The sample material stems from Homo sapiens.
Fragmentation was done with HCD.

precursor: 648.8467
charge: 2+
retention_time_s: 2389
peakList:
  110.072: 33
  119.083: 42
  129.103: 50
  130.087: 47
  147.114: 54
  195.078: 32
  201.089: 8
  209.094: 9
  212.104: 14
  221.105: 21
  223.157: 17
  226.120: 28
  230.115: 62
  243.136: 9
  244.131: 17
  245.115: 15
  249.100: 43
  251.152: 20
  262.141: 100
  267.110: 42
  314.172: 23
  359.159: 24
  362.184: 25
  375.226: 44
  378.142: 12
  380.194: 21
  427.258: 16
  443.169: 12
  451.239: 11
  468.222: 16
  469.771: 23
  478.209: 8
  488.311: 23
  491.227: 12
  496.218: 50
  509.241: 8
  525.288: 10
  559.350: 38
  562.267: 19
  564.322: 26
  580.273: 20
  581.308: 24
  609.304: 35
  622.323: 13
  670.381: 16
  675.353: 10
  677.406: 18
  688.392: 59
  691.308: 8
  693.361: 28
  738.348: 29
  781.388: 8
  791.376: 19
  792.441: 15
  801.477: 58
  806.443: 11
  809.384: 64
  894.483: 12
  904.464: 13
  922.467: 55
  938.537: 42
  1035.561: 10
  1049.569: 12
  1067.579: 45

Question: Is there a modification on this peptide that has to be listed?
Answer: None.

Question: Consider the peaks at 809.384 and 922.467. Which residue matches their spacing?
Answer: Difference 113.083, in line with leucine or isoleucine (L/I) (residue mass 113.084).

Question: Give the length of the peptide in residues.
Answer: It has 11 residues.

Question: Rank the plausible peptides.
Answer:
* TQEHIEALLDK [0.99]

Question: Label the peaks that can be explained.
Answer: immonium H = 110.072; y(1)-H2O = 129.103; y(1)-NH3 = 130.087; y(1) = 147.114; int EA = 201.089; b(2)-H2O = 212.104; int HI-CO = 223.157; b(2) = 230.115; int IE = 243.136; y(2)-H2O = 244.131; y(2)-NH3 = 245.115; int EH-H2O = 249.100; int HI = 251.152; y(2) = 262.141; int EH = 267.110; int IEA = 314.172; b(3) = 359.159; int EHI-H2O = 362.184; y(3) = 375.226; int EHI = 380.194; int IEAL = 427.258; a(4) = 468.222; y(8)^2+ = 469.771; b(4)-H2O = 478.209; y(4) = 488.311; b(4) = 496.218; int EHIE = 509.241; y(9)-H2O^2+ = 525.288; y(5) = 559.350; a(5) = 581.308; b(5) = 609.304; y(6)-H2O = 670.381; y(6) = 688.392; b(6) = 738.348; a(7) = 781.388; b(7)-H2O = 791.376; y(7) = 801.477; b(7) = 809.384; b(8)-H2O = 904.464; b(8) = 922.467; y(8) = 938.537; b(9) = 1035.561; y(9)-H2O = 1049.569; y(9) = 1067.579

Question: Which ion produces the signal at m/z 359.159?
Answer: m/z 359.159 is labelled b(3), which refers to the first 3 residues (TQE), charge 1+.

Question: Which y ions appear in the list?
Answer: y1, y2, y3, y4, y5, y6, y7, y8 and y9.